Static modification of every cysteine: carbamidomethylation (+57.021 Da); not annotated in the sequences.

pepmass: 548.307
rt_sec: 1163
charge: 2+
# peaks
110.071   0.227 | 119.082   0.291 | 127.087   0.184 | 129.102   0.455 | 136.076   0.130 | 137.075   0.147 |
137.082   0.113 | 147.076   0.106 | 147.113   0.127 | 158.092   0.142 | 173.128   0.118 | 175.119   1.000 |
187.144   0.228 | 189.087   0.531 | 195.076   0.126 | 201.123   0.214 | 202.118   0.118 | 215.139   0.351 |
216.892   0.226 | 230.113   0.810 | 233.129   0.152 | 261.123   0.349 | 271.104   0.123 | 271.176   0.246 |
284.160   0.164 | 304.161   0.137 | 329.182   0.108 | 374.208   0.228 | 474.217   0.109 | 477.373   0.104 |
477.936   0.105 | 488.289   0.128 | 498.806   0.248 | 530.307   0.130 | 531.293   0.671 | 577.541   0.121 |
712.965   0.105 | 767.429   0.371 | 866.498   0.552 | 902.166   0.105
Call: TQVTVEYKK (0.99)
Calculated monoisotopic mass: 1094.5972 Da | Bond coverage: 4 of 8
Peak annotations:
y(1)-H2O 129.102
imm. Y 136.076
y(1) 147.113
a(2) 202.118
b(2) 230.113
y(4)^2 284.160
b(3) 329.182
y(6) 767.429
y(7) 866.498

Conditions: Species sampled: Phaffia rhodozyma. Sample details: strain: CBS 6938; material: cells; time: 12 h culture; extract: K-ε-GG ubiquitin remnant peptide enrichment. Digestion: trypsin. Fragmentation: HCD; instrument: Q Exactive HF-X.